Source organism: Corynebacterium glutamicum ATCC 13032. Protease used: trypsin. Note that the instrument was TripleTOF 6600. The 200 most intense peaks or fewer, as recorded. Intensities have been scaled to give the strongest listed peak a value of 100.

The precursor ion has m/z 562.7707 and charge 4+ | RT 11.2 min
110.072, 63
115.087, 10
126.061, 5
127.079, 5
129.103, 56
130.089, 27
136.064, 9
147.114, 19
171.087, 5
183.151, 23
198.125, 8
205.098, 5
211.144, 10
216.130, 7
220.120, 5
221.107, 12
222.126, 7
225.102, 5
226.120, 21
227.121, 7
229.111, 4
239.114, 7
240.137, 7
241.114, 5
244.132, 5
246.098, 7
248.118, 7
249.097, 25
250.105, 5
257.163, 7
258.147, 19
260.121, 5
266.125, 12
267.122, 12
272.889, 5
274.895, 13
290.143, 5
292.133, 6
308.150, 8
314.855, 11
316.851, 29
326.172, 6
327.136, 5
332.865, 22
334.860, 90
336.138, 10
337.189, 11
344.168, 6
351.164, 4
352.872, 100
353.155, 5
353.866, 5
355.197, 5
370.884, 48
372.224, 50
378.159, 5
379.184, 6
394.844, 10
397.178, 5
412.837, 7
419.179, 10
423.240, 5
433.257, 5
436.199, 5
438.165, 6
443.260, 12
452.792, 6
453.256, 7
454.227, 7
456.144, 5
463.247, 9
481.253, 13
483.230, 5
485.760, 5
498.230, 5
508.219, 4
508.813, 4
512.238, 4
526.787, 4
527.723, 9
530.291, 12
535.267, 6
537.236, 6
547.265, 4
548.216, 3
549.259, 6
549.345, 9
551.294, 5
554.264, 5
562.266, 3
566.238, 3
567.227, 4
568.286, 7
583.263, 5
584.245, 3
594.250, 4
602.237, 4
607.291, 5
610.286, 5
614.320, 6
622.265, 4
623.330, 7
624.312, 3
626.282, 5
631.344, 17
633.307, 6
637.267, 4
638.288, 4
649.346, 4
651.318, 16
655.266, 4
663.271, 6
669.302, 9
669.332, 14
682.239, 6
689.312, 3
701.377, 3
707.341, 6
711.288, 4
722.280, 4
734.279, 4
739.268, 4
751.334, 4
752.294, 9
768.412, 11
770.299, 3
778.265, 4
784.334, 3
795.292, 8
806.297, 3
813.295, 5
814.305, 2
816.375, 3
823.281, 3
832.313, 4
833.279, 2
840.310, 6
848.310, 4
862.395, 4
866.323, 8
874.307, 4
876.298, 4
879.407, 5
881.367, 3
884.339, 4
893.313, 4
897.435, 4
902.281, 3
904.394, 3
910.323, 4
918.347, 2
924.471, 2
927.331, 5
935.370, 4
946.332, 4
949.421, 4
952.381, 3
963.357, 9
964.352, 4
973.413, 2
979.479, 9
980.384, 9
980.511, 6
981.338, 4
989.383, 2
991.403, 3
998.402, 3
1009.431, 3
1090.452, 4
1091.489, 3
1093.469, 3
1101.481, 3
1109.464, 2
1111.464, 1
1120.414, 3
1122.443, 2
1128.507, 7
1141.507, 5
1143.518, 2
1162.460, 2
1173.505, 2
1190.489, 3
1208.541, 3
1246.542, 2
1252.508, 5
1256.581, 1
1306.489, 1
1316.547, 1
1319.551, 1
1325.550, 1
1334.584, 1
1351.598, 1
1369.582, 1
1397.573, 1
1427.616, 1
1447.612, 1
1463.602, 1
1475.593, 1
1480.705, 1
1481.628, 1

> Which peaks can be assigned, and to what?
147.114: y(1) +K
372.224: y(3) +PQ
443.260: y(4) +A
530.291: y(5) +S
631.344: y(6) +T
768.412: y(7) +H
897.435: y(8) +E
1141.507: y(10) +DE
1369.582: y(12) +NN
216.130: b(2) +SK
481.253: b(4) +QH
568.286: b(5) +S
669.332: b(6) +T
626.282: b(17) 3+
129.103: y(1)-H2O
130.089: y(1)-NH3
257.163: y(2)-H2O
258.147: y(2)-NH3
355.197: y(3)-NH3
614.320: y(6)-NH3
1351.598: y(12)-H2O
198.125: b(2)-H2O
463.247: b(4)-H2O
651.318: b(6)-H2O
1334.584: b(12)-NH3
453.256: a(4)
353.155: int. QHS
110.072: immonium H

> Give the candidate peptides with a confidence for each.
SKQHSTPLNNDEEHTSAPQK 0.99

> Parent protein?
asparaginase (Cgl2143, Q8NNP5), residues 2 to 21.

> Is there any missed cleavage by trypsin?
No cut occurred after K2, so the count is 1.

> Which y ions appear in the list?
y1, y3, y4, y5, y6, y7, y8, y10 and y12.

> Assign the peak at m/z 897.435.
m/z 897.435 corresponds to y(8), i.e. the last 8 residues (EHTSAPQK), charge 1+.